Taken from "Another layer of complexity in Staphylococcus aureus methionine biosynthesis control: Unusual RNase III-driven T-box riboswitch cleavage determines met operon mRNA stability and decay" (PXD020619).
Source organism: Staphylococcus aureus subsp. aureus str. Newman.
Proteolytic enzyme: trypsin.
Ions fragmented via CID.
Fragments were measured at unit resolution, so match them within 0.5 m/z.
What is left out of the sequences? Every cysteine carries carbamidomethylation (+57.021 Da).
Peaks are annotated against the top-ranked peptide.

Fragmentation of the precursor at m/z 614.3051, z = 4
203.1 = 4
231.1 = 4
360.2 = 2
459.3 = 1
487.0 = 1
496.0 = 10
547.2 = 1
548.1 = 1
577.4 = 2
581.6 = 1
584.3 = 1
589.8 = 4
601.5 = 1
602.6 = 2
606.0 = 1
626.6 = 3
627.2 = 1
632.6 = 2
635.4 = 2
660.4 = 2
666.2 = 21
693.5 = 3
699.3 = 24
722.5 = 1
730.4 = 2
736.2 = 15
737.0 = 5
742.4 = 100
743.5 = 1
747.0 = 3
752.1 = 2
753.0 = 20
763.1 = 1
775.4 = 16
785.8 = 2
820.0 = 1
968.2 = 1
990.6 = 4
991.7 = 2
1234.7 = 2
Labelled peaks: y5 635.4, y9 990.6, y9(2+) 496.0, y16(3+) 589.8, y17(3+) 632.6, y18(3+) 666.2, y19(3+) 699.3, y20(3+) 742.4, y21(3+) 775.4, b2 231.1, y20-H2O(3+) 736.2, a2 203.1, y9 13C 991.7
ID: MVEVTQGAHANYYPGNSPLHLR
Est. probability: 99%
Elemental formula: C108H164N32O32S | Share of listed intensity explained: 76% | Bonds covered: 8 of 21 | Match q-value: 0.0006 | From protein: Coenzyme A disulfide reductase (cdr, A6QFI1) | Taxon: Staphylococcus aureus | Order taken from the database: G7-Y13, P14-S17, P18-R22